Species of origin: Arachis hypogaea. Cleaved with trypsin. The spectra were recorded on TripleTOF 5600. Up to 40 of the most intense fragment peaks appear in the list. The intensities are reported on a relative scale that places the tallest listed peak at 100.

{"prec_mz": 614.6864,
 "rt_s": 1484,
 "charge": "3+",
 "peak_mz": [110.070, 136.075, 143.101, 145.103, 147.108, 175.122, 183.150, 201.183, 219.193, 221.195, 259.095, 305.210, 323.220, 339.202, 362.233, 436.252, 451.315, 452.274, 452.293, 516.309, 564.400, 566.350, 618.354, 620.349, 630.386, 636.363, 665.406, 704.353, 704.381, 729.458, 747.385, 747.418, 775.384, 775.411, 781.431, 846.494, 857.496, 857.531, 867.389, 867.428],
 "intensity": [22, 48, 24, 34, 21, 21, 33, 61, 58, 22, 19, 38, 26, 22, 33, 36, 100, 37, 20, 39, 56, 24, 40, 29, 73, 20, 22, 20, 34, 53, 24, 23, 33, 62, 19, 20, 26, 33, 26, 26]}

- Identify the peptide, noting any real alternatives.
  [+304.2054]-GPGMGAPLQVSAVVVR, confident, 99%

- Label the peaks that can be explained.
  175.12,y1
630.39,y6
729.46,y7
857.53,y8
362.23,b1
516.31,b3
704.38,b5
775.41,b6
747.42,a6
339.20,int PLQ

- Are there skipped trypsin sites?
  No missed cleavages.

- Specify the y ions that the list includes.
  y1, y6, y7 and y8.